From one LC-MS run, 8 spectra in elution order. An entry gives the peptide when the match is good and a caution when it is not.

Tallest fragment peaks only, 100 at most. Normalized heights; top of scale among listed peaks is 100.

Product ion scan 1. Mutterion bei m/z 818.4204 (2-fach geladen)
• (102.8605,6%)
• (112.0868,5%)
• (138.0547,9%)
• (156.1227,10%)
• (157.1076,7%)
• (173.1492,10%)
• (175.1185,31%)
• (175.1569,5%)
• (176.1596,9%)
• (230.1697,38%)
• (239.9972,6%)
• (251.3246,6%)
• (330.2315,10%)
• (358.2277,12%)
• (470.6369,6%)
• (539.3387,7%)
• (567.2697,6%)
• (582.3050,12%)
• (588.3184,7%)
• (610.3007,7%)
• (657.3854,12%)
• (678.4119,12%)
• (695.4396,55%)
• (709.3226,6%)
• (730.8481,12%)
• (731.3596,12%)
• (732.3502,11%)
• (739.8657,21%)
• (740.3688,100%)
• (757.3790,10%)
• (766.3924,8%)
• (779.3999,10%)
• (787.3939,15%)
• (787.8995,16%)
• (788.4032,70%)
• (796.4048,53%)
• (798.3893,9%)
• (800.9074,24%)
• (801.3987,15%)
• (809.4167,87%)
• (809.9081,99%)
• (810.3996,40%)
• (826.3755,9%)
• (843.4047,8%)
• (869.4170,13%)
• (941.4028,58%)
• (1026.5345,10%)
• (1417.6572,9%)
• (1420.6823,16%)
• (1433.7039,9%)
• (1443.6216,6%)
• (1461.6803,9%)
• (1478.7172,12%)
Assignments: 809.9081 [precursor-NH3 2+], 809.4167 [precursor-H2O 2+], 941.4028 [b6], 695.4396 [y3], 230.1697 [intact tag], 175.1185 [y1], 678.4119 [y3-NH3], 731.3596 [b8 2+], 358.2277 [b1], 582.3050 [a3], 1026.5345 [y6], 330.2315 [a1], 826.3755 [b5], 610.3007 [b3], 157.1076 [y1-H2O], 112.0868 [imm R-NH3]
Best hit: (+229.16)-QTESEDK(+229.16)YR, carrying a sodium ion in place of a proton (+21.982 Da) at an undetermined site [fairly high]

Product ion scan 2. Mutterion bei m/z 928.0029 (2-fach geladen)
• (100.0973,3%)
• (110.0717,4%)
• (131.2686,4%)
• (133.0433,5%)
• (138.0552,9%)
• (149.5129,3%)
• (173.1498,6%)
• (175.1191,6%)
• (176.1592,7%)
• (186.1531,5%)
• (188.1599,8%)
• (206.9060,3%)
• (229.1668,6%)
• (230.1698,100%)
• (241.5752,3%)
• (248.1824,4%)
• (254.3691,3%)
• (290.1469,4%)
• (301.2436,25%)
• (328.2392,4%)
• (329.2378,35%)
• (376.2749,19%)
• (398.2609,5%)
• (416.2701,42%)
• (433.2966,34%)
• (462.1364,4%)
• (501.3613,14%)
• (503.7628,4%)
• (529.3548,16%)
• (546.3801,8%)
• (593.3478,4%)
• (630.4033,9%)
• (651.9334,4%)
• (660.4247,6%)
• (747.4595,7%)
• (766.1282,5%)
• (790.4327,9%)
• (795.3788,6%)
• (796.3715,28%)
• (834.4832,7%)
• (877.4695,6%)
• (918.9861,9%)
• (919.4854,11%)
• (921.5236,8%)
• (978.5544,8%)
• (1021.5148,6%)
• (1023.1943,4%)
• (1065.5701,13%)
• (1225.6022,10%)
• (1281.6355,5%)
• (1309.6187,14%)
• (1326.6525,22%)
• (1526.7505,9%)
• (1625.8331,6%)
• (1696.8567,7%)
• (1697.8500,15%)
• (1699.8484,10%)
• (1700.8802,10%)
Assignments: -
Best hit: no peptide assigned

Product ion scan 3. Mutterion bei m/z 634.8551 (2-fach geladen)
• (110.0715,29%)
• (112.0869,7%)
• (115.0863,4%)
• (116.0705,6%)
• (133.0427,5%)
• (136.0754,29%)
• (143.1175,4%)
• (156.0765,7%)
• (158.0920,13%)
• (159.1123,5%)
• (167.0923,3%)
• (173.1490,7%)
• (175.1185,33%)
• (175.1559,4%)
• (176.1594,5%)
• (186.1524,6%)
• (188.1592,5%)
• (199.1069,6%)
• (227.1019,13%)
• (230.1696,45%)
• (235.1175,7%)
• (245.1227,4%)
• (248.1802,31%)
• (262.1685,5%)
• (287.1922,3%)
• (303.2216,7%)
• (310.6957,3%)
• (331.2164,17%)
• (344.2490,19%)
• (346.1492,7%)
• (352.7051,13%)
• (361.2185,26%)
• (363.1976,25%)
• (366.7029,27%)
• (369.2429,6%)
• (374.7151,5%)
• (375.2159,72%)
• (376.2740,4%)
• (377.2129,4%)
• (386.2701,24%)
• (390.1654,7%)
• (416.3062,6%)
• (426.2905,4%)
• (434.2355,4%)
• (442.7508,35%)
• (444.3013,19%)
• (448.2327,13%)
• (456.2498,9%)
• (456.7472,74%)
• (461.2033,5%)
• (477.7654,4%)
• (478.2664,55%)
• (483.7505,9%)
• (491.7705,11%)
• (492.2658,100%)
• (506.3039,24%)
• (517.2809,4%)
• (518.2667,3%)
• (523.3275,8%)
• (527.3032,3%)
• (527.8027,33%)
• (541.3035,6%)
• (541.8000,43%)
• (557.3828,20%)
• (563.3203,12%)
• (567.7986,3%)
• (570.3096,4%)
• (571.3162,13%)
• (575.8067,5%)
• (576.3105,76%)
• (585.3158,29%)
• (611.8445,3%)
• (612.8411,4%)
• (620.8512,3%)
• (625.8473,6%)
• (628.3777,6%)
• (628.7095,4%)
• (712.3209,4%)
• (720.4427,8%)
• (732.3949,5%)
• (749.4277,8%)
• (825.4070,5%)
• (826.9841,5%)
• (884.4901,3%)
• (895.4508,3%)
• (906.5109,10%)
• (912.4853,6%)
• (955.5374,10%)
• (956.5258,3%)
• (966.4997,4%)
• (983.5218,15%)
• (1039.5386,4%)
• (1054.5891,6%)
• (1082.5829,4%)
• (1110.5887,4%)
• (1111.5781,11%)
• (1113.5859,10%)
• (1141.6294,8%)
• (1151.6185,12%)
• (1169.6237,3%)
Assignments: -
Best hit: unknown

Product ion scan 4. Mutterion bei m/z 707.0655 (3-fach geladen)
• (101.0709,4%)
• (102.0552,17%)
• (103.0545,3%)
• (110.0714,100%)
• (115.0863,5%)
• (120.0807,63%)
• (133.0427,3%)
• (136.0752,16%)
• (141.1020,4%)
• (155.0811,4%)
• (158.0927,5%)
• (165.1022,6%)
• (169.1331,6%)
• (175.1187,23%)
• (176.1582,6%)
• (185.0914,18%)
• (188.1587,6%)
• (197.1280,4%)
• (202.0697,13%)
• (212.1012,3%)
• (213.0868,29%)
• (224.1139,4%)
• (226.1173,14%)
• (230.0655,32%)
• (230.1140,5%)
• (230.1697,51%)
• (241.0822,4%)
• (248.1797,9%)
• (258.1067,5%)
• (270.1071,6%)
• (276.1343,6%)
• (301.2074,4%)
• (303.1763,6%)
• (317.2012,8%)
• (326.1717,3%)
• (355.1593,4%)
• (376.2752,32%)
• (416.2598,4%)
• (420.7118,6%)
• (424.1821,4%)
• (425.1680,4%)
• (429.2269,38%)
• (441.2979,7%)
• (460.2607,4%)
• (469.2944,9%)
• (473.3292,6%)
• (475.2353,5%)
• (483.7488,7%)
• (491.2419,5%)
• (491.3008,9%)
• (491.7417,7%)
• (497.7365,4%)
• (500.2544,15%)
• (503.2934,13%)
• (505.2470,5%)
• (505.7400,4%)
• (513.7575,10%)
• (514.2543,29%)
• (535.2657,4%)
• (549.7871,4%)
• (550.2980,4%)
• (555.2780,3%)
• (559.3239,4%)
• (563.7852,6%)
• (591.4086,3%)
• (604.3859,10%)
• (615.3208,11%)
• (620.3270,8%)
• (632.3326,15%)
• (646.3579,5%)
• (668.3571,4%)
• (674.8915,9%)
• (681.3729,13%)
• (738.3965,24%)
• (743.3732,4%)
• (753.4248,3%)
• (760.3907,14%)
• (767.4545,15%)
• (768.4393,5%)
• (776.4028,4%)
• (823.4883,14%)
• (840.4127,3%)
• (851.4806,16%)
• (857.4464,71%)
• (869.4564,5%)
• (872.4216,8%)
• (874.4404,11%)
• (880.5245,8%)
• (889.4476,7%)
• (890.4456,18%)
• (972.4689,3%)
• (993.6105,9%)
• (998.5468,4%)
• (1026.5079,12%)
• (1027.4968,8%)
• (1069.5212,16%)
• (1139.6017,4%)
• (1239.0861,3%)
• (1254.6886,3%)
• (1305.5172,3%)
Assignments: 110.0714 [imm H], 230.1697 [intact tag], 376.2752 [y1], 514.2543 [b7 2+], 102.0552 [imm E], 136.0752 [imm Y], 767.4545 [y4], 760.3907 [b5], 874.4404 [b6], 604.3859 [y3], 491.3008 [y2], 993.6105 [y6], 880.5245 [y5], 1027.4968 [b7], 620.3270 [b9 2+], 563.7852 [b8 2+], 646.3579 [b4], 505.2470 [b7-H2O 2+], 559.3239 [b3], 505.7400 [b7-NH3 2+], 743.3732 [b5-NH3], 460.2607 [b2], 668.3571 [b10-NH3 2+], 555.2780 [b8-NH3 2+]
Best hit: (+229.16)-TEVSNNH(+15.99)VLIYLDK(+229.16) [medium]

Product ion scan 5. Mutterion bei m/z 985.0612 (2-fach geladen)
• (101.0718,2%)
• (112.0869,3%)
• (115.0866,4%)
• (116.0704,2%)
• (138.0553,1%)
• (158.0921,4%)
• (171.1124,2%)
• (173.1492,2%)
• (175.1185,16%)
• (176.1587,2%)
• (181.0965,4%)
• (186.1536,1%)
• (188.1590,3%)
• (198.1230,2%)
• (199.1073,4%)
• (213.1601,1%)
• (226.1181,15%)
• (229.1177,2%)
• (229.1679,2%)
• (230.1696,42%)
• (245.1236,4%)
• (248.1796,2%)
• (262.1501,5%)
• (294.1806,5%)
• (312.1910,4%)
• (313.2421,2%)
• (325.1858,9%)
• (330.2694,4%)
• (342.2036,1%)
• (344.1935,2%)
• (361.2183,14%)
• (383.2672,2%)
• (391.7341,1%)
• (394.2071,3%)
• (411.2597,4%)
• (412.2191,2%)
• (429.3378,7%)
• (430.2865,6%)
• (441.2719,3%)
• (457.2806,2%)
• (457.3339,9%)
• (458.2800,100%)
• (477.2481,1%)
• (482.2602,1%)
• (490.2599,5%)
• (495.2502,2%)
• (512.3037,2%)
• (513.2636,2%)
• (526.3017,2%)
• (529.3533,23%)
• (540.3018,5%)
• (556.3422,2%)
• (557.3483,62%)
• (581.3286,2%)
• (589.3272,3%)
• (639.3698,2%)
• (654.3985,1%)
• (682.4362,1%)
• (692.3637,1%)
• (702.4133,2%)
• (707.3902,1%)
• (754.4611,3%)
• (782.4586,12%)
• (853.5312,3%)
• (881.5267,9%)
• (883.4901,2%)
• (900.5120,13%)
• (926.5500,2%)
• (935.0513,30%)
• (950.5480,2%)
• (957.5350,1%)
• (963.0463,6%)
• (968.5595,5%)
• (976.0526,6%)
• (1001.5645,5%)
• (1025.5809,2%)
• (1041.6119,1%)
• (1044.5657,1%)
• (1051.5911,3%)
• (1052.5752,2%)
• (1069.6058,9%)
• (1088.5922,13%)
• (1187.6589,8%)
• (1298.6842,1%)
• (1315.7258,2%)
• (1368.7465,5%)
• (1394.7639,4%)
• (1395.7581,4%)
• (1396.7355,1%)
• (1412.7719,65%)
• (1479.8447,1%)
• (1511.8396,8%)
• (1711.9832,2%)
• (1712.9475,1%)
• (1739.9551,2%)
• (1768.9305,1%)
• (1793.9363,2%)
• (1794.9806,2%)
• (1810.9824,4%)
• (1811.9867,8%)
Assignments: 458.2800 [b1], 1412.7719 [y13], 557.3483 [b2], 230.1696 [intact tag], 529.3533 [a2], 175.1185 [y1], 226.1181 [internal PQ], 361.2183 [y3], 900.5120 [y8], 1088.5922 [y10], 782.4586 [b4], 1069.6058 [b7], 325.1858 [internal VPQ], 881.5267 [b5], 1187.6589 [y11], 1511.8396 [y14], 976.0526 [precursor-H2O 2+], 430.2865 [a1], 968.5595 [b6], 262.1501 [y2], 294.1806 [internal PTL-H2O], 490.2599 [y4], 1001.5645 [y9], 540.3018 [internal PTLVE], 245.1236 [y2-NH3], 181.0965 [internal TP-H2O], 199.1073 [internal TP], 312.1910 [internal PTL], 158.0921 [y1-NH3], 1395.7581 [y13-H2O isotope], 411.2597 [internal PTLV], 1394.7639 [y13-H2O], 589.3272 [y5], 1051.5911 [b7-H2O], 112.0869 [imm R-NH3], 754.4611 [a4], 853.5312 [a5], 441.2719 [internal LVEV], 702.4133 [y6], 1052.5752 [b7-NH3], 1315.7258 [y12], 229.1177 [internal VE], 198.1230 [internal PQ-CO], 412.2191 [internal PQVS], 883.4901 [y8-NH3], 526.3017 [b7-H2O 2+], 513.2636 [internal PQVST], 171.1124 [internal TP-CO], 344.1935 [y3-NH3], 639.3698 [internal PTLVEV], 950.5480 [b6-H2O], 101.0718 [imm Q], 342.2036 [internal LVE], 1041.6119 [a7], 1479.8447 [b11], 654.3985 [b3], 1298.6842 [y12-NH3], 213.1601 [internal LV]
Best hit: (+229.16)-K(+100.02)VPQVSTPTLVEVSR [fairly high]
Formula: C84[13C]4H150N21[15N]O28
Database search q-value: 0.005
Order not shown by the fragments: P8-T9

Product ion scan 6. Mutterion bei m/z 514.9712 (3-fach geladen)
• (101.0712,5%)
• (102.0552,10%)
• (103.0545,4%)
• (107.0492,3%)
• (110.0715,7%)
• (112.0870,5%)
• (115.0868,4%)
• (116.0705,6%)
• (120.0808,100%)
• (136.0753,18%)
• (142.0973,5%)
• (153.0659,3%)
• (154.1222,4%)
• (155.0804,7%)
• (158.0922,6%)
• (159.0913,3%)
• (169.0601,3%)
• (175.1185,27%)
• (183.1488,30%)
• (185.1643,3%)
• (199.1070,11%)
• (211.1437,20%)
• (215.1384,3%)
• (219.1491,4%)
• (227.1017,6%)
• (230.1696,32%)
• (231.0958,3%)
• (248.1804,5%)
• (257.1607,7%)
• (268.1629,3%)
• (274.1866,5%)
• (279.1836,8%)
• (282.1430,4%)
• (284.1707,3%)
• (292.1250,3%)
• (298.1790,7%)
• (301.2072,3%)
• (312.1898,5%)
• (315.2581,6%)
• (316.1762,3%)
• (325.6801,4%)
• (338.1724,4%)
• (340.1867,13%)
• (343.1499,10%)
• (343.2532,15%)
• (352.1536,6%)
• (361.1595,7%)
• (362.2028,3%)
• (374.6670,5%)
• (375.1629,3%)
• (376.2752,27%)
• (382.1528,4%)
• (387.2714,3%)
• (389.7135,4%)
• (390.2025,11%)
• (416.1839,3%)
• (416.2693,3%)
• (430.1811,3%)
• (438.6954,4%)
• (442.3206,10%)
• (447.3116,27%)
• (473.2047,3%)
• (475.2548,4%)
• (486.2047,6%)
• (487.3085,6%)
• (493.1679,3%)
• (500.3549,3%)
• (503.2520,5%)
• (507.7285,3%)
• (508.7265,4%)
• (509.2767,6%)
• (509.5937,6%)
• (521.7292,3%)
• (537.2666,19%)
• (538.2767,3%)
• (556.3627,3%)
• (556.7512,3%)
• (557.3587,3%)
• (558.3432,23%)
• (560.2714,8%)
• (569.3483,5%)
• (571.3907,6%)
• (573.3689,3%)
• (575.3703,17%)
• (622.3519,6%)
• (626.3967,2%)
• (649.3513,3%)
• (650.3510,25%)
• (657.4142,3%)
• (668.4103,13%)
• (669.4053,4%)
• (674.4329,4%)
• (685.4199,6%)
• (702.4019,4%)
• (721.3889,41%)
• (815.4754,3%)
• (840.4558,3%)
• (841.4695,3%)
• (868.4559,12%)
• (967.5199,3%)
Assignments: 120.0808 [imm F], 721.3889 [b4], 230.1696 [intact tag], 376.2752 [y1], 447.3116 [y2], 650.3510 [b3], 558.3432 [y3-NH3], 537.2666 [b2], 575.3703 [y3], 868.4559 [b5], 390.2025 [b1], 509.2767 [a2], 622.3519 [a3], 101.0712 [imm Q], 674.4329 [y4], 362.2028 [a1], 557.3587 [y3-H2O], 840.4558 [a5], 657.4142 [y4-NH3], 967.5199 [b6]
Best hit: (+229.16)-C(+57.02)FLAFVQAK(+229.16) via the M+1 peak [high]
Formula: C67[13C]8H118N14[15N]2O16S
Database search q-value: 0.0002
Order not shown by the fragments: none

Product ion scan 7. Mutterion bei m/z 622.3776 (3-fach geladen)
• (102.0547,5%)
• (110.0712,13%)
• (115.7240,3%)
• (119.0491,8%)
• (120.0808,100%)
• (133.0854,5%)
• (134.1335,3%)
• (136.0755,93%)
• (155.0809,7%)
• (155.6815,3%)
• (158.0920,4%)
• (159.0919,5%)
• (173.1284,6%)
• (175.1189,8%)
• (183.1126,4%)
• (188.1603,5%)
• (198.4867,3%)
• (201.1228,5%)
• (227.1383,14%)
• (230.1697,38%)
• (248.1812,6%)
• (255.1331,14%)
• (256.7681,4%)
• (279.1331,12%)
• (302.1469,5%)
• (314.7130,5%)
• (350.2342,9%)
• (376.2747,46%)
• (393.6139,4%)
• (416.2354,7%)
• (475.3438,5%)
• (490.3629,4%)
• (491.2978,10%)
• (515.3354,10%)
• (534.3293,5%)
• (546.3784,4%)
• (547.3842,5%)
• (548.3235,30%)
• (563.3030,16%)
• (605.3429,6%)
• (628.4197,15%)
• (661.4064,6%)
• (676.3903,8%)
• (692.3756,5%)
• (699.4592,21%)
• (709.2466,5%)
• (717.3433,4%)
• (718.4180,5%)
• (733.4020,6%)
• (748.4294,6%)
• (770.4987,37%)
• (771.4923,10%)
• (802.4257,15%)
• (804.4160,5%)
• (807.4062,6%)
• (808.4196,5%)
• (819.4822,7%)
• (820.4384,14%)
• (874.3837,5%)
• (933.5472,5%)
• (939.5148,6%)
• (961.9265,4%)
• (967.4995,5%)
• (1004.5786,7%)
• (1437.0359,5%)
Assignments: 136.0755 [imm Y], 376.2747 [y1], 230.1697 [intact tag], 770.4987 [b6], 548.3235 [y3], 699.4592 [b5], 628.4197 [b4], 515.3354 [b3], 491.2978 [y2], 1004.5786 [b8], 748.4294 [y5], 661.4064 [y4], 933.5472 [b7]
Best hit: (+229.16)-TLAIAAYALSLGDK(+229.16) [high]
Formula: C80[13C]8H147N17[15N]2O24
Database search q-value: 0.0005
Order not shown by the fragments: T1-A3

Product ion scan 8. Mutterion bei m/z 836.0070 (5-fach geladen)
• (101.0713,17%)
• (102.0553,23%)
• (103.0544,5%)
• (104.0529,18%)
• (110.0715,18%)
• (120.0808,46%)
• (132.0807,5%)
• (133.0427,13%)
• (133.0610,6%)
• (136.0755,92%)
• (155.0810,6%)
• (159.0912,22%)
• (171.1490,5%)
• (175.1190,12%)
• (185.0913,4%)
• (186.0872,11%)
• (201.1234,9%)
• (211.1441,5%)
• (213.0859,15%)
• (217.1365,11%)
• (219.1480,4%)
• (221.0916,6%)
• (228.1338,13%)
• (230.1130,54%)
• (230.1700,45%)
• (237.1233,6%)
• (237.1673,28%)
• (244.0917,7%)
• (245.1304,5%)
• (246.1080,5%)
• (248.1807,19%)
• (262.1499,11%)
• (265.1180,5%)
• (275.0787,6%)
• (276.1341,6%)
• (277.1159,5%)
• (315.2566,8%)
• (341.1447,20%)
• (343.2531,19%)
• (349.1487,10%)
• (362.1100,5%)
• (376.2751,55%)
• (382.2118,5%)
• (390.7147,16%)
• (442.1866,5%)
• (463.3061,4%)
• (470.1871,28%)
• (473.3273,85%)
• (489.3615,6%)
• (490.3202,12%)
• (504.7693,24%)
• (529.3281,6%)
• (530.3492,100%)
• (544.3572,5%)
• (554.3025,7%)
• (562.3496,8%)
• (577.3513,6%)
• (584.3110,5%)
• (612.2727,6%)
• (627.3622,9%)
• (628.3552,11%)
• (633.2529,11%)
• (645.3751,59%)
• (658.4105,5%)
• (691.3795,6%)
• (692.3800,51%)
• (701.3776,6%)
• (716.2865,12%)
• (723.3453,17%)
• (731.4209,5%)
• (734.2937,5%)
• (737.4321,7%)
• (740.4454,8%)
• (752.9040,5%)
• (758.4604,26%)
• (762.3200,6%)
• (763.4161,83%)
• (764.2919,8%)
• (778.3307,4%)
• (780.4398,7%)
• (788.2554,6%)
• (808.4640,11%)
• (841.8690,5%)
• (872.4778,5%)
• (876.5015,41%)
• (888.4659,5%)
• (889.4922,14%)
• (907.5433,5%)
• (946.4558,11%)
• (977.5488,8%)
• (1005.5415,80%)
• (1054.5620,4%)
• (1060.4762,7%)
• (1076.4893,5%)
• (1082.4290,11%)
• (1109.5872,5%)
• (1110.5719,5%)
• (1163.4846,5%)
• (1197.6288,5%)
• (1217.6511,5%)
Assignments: 530.3492 [y3], 136.0755 [imm Y], 473.3273 [y2], 763.4161 [b5], 1005.5415 [b7], 645.3751 [y4], 376.2751 [y1], 692.3800 [b4], 120.0808 [imm F], 230.1700 [intact tag], 876.5015 [b6], 237.1673 [y2 2+], 758.4604 [y5], 102.0553 [imm E], 343.2531 [b1], 104.0529 [imm M], 101.0713 [imm Q], 889.4922 [y6], 228.1338 [internal QV], 133.0427 [imm C(cam)], 490.3202 [b2], 186.0872 [internal GQ], 628.3552 [y4-NH3], 217.1365 [internal ML-CO], 349.1487 [internal YGQ], 627.3622 [y4-H2O], 740.4454 [y5-H2O], 977.5488 [a7], 315.2566 [a1], 244.0917 [internal DQ], 577.3513 [b3], 237.1233 [internal YT-CO], 221.0916 [internal YG], 275.0787 [internal C(+57.02)N], 155.0810 [internal GP], 276.1341 [internal QF], 362.1100 [internal C(+57.02)NS], 245.1304 [internal ML], 1109.5872 [y8], 872.4778 [y6-NH3], 265.1180 [internal YT], 277.1159 [internal FE]
Best hit: (+229.16)-IFSDALEP(+15.99)DQEYTYGQVVQFEC(+57.02)NSGYMLDGPK(+229.16) via the M+1 peak [fairly high]
Formula: C180[13C]8H278N40[15N]2O61S2
Order not shown by the fragments: P8-S24, G25-Y26

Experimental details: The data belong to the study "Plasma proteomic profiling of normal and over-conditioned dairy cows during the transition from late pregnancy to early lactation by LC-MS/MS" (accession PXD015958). Origin (species): Bos taurus. The sample: strain: Holstein; material: blood plasma. The protein sample was treated with trypsin for digestion. Data acquired on Q Exactive Plus.